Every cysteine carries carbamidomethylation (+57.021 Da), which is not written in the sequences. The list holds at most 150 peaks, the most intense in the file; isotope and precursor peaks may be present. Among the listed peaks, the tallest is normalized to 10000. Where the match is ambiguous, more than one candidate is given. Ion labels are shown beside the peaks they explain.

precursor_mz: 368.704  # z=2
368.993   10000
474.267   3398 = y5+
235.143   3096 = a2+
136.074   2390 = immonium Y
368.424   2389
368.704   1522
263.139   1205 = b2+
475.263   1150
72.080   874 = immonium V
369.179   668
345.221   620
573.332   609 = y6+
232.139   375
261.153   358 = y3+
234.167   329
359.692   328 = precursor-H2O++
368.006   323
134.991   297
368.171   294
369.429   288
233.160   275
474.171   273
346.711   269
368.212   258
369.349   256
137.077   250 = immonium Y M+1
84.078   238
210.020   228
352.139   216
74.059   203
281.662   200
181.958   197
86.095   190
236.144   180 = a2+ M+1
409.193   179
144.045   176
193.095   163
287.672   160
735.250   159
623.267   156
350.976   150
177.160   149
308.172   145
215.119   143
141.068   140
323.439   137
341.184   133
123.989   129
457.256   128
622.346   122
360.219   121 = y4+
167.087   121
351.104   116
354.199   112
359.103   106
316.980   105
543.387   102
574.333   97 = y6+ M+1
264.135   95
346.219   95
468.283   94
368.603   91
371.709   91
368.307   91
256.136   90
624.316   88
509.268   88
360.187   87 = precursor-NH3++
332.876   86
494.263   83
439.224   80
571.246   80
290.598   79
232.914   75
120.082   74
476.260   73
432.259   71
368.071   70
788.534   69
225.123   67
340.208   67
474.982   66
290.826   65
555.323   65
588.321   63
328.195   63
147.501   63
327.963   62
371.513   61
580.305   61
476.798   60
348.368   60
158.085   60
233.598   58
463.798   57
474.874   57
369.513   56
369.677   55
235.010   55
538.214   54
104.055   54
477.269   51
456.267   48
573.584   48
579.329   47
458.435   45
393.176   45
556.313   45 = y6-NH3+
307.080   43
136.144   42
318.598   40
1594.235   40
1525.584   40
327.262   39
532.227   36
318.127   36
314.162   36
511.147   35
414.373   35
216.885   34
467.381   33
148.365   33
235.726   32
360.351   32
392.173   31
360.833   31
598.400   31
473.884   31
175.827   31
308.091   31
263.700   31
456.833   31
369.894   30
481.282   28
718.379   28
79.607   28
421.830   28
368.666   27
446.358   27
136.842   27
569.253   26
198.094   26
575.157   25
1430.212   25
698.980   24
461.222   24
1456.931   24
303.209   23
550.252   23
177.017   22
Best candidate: YVNVGGK
How sure: 0.85
Other contenders: anything else (0.15)
Elemental formula: C33H53N9O10; Calculated mass: 735.3915 Da; Explained intensity: 31%; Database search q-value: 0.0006; Source protein: Ras-related protein RABC1 (L484_020699, W9QLZ7); Location: 53-59; Measured neutral mass: 735.393 Da; Order not shown by the fragments: G5-K7

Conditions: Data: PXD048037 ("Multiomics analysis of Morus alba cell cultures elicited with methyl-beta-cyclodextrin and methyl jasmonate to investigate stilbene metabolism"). Source species: Morus alba. Sample details: material: suspension culture cells; extract: total protein, phenol extraction, tryptic digest. The proteins underwent trypsin digestion. Setup: 6550 iFunnel Q-TOF LC/MS, CID.